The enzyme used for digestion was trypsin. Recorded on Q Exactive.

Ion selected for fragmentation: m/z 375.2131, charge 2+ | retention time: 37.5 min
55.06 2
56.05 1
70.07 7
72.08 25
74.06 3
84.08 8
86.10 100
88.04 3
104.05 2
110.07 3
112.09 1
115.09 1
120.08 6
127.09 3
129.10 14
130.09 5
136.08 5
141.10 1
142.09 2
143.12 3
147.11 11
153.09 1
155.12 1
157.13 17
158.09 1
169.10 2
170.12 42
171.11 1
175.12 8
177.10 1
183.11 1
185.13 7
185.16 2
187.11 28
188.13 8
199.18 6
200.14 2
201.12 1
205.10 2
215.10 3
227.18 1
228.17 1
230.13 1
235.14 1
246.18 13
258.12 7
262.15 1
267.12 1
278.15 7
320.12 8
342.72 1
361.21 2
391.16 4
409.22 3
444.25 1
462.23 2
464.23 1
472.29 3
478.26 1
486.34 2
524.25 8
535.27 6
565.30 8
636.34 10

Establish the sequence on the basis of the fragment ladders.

The precursor sits at m/z 375.2131 with charge 2+, so the neutral mass is 748.412 Da.

Starting from water plus a proton (19.018), the y series reads from the C-terminus:
y1 147.11: +128.09 = K
y2 246.18: +99.07 = V
y3 361.21: +115.03 = D
y5 565.30: +204.09 = a gap (could be F + G, in either order)
y6 636.34: +71.04 = A
From the final y ion to the full peptide (MH+): 113.08 = L/I

Putting the steps together: LA[gap 204.09]DVK. This is not a full sequence. Mass does not tell L from I, so L stands for either.

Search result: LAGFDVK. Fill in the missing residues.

204.09 = GF (calculated 204.090)
Calculated mass 748.412 Da; observed 748.412 Da.

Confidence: 99%
Labelled peaks: 147.11 y1 +K, 246.18 y2 +V, 361.21 y3 +D, 565.30 y5 +GF, 636.34 y6 +A, 185.13 b2 +LA, 129.10 y1-H2O, 130.09 y1-NH3, 228.17 y2-H2O, 157.13 a2, 177.10 internal GF-CO, 187.11 internal DV-CO, 205.10 internal GF, 215.10 internal DV, 320.12 internal GFD, 72.08 imm(V), 84.08 imm(K-NH3), 86.10 imm(L/I), 88.04 imm(D), 120.08 imm(F)